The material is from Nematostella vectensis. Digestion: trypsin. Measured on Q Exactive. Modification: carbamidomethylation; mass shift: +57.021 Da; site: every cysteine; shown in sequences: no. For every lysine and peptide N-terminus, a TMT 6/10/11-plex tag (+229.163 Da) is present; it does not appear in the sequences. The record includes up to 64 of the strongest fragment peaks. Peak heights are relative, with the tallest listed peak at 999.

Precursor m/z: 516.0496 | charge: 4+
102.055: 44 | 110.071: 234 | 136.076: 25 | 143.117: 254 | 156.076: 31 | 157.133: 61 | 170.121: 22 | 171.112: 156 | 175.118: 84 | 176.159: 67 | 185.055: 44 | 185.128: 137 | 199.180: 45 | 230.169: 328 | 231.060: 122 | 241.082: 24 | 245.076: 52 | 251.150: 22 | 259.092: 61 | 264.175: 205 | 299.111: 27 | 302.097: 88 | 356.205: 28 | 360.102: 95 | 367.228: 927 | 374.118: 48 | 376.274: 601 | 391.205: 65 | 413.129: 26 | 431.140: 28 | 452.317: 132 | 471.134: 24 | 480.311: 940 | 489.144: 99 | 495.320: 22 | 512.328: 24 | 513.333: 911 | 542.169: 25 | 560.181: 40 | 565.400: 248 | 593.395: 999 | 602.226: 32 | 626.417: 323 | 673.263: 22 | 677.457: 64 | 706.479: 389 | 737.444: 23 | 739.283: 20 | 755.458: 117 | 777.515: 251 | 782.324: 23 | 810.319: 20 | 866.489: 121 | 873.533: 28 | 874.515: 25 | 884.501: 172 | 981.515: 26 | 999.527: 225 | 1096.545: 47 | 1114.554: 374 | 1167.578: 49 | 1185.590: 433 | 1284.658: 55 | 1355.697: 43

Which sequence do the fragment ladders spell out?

A neutral mass of 2060.169 Da follows from the precursor at m/z 516.0496 with charge 4+.

y ladder (C-terminus first), start = water + proton (19.018):
y1 376.274: +357.256 = K(+229.16)
y2 513.333: +137.059 = H
y3 626.417: +113.084 = L/I
y4 755.458: +129.041 = E
y5 884.501: +129.043 = E
y6 999.527: +115.026 = D
y7 1114.554: +115.027 = maybe D
y8 1185.590: +71.036 = A
y9 1284.658: +99.068 = V
y10 1355.697: +71.039 = A
From the final y ion to the full peptide (MH+): 705.48 = unidentified residues

Stepping through the b ions from the N-terminus, beginning from a proton (1.007):
b1 367.228: +366.221 = H with the terminal +229.16
b2 480.311: +113.083 = L/I
b3 593.395: +113.084 = L/I
b4 706.479: +113.084 = L/I
b5 777.515: +71.036 = A

Result: HLLLAVA[gap 115.027]DEELHK, incomplete where a mass is shown. L is written for L/I.

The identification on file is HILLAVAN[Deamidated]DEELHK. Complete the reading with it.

115.027: N[Deamidated], 115.027 by calculation
Whole peptide: calculated 2060.167 Da, measured 2060.169.

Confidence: 98%
Peak identities: 102.06 Imm-E; 110.07 Imm-H; 143.12 internal AV-CO; 157.13 internal LA-CO; 171.11 internal AV; 185.13 internal LA; 230.17 cleaved tag; 231.06 internal N[Deamidated]D; 241.08 internal EE-H2O; 245.08 internal DE; 251.15 internal LH; 259.09 internal EE; 302.10 internal AN[Deamidated]D; 360.10 internal N[Deamidated]DE; 367.23 b1; 374.12 internal DEE; 376.27 y1; 431.14 internal AN[Deamidated]DE; 452.32 a2; 480.31 b2; 489.14 internal N[Deamidated]DEE; 495.32 y2-H2O; 513.33 y2; 565.40 a3; 593.40 b3; 626.42 y3; 706.48 b4; 737.44 y4-H2O; 755.46 y4; 777.52 b5; 866.49 y5-H2O; 884.50 y5; 981.52 y6-H2O; 999.53 y6; 1096.55 y7-H2O; 1114.55 y7; 1167.58 y8-H2O; 1185.59 y8; 1284.66 y9; 1355.70 y10